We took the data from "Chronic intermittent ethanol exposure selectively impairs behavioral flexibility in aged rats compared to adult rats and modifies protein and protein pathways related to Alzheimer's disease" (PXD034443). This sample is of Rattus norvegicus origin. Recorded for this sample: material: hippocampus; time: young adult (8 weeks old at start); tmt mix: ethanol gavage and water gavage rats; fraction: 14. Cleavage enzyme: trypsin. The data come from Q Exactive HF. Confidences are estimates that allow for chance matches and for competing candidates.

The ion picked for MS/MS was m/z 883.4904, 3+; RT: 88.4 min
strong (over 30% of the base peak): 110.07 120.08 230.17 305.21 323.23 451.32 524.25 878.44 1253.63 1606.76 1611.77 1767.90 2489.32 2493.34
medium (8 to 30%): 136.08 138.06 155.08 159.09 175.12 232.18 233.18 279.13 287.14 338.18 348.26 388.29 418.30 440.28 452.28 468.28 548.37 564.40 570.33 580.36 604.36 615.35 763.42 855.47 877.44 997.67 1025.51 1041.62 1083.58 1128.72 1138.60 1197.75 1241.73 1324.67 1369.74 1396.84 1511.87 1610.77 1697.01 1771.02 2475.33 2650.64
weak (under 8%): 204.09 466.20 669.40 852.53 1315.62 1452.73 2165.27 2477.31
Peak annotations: y1 451.32; y3 997.67; y5 1197.75; y7 1396.84; y8 1511.87; b1 468.28; b2 615.35; b4 877.44; a1 440.28; immonium F 120.08; immonium Y 136.08; tag ion 305.21
Proposed sequence: [TMTpro]-YFFDFLDAQAENK[TMTpro]K[TMTpro]
ID confidence: 99%
Modified residues: a TMTpro tag on the N-terminus, a TMTpro tag on K13 and a TMTpro tag on K14
Chemical formula: C106[13C]21H189N21[15N]6O33
Precursor error: +1.0 ppm
Intensity explained: 23%
Protein's organism: Rattus norvegicus
Neutral mass: 2647.449 Da